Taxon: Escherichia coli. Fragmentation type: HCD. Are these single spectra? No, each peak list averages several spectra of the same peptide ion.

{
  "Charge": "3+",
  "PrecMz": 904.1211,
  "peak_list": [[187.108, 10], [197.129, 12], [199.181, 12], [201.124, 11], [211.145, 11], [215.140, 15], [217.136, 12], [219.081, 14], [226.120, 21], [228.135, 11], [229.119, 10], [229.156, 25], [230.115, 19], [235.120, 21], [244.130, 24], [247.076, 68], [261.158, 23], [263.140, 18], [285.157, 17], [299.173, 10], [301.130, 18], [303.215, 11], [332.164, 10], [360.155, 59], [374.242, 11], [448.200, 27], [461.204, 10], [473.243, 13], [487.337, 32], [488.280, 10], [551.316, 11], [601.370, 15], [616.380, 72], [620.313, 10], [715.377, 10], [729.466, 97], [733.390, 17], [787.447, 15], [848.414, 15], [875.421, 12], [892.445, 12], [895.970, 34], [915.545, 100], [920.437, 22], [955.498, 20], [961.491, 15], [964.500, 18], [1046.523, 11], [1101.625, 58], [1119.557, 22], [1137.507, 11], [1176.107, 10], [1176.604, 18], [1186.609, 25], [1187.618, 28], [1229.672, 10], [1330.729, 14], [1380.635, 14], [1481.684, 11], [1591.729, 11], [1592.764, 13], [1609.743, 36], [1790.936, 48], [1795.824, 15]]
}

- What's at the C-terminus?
  Lysine, K.

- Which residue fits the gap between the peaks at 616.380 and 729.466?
  gap=113.086; residue=leucine or isoleucine (L/I); residue mass=113.084

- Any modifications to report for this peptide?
  No, none to report.

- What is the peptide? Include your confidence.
  MDIIFYHPTFDTQWWIEALRK
Est. probability: 99%

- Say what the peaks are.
  y7 at 915.55, y6 at 729.47, y5 at 616.38, b2 at 247.08, y8 at 1101.63, y14 at 1790.94, b13 at 1609.74, y14++ at 895.97, y4 at 487.34, FYH internal at 448.20, IF internal at 261.16, y17++ at 1119.56, b7 at 920.44, HP internal at 235.12, y15-H2O++ at 955.50, TQ internal at 230.12, y15++ at 964.50, YH internal at 301.13, y18++ 13C at 1176.60, b14 at 1795.82, y10 at 1330.73, b11 at 1380.64, a2 at 219.08, b4 at 473.24, a7 at 892.45, b12 at 1481.68, y2 at 303.22, b13-H2O at 1591.73, IIF internal at 374.24, DI-CO internal at 201.12, y8++ at 551.32, y18++ at 1176.11, b5 at 620.31, DI internal at 229.12, a3 at 332.16, PTFD internal at 461.20

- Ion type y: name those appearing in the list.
  y2, y4, y5, y6, y7, y8, y10, y14, y15, y17 and y18.

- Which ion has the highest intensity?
  m/z 915.545 is due to y7, that is, the last 7 residues (WIEALRK), charge 1+.

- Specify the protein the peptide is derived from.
  Glyoxylate/hydroxypyruvate reductase A (ghrA, P75913), residues 1 to 21.